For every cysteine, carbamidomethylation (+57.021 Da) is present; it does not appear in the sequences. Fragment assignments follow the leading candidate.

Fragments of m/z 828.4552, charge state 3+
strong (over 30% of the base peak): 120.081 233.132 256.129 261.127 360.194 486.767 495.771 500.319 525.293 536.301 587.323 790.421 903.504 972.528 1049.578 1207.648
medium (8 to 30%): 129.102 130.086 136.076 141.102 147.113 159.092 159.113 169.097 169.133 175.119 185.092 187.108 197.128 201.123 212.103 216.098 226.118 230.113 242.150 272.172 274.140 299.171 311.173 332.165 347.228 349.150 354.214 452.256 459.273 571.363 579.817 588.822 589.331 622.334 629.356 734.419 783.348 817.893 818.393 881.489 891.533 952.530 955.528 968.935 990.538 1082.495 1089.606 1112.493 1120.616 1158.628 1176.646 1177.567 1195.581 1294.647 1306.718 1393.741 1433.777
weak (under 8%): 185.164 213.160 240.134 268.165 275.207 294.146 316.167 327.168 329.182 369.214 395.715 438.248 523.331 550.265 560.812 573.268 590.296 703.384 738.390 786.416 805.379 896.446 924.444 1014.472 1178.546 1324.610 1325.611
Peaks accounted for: 120.081 imm(F), 129.102 y(1)-H2O+, 130.086 y(1)-NH3+, 136.076 imm(Y), 147.113 y(1)+, 240.134 int. APA, 242.150 y(4)-NH3++, 256.129 int. SPA, 274.140 int. SVS, 275.207 y(2)+, 316.167 int. PAF, 327.168 int. SAPA, 354.214 int. PQK, 369.214 int. SPAI, 438.248 int. PRPS, 500.319 y(4)+, 525.293 y(9)++, 550.265 int. PAFYA, 560.812 y(10)++, 571.363 y(5)+, 734.419 y(6)+, 738.390 y(14)-NH3++, 790.421 y(15)++, 881.489 y(7)+, 952.530 y(8)+, 1049.578 y(9)+, 1120.616 y(10)+, 1176.646 y(23)-NH3++, 1207.648 y(11)+, 1306.718 y(12)+, 1393.741 y(13)+
Candidate: [Carbamyl]-AAPRPSPAISVSVSAPAFYAPQKK, probability 0.70
Observed mass: 2482.344 Da

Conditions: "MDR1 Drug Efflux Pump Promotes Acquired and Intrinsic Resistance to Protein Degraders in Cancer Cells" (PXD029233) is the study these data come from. The analysed material came from Homo sapiens. Conditions of this sample: strain: SUM159; material: cancer cells; resistance: MZ1-resistant; extract: total proteome. Enzyme: trypsin. Fragmentation by HCD.